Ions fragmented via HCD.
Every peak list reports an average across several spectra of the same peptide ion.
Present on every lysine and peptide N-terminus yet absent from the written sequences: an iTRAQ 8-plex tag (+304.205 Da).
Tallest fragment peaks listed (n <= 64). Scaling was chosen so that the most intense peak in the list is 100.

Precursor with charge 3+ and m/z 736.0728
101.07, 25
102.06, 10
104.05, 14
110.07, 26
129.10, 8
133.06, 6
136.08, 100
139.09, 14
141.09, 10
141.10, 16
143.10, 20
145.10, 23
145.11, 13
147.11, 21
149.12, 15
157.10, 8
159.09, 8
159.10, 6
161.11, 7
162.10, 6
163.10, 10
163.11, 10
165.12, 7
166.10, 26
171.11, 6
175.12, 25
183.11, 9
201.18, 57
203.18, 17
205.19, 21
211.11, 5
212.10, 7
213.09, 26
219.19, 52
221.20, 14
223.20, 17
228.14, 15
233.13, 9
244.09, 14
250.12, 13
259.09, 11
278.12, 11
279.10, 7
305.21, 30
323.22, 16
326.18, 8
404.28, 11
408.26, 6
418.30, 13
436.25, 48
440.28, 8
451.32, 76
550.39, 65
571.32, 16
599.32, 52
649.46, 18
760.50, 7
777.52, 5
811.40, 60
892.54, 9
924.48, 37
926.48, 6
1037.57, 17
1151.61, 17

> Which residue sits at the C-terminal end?
Lysine (K)

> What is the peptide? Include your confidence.
- MYPDILNYDQVVK (confident)

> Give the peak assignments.
ion	m/z
immonium Y	136.08
y1	451.32
y2	550.39
b4	811.40
b2	599.32
b1	436.25
b5	924.48
tag ion	305.21
int PD	213.09
immonium Q	101.07
y3	649.46
b6	1037.57
b7	1151.61
a2	571.32
int LN	228.14
immonium M	104.05
int DQ	244.09
int NY-CO	250.12
int NY	278.12
y5	892.54
int PDI	326.18
int YD	279.10
a1	408.26
y4	777.52

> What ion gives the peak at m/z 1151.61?
The ion observed at m/z 1151.61 is b7. It represents the first 7 residues (MYPDILN), charge 1+.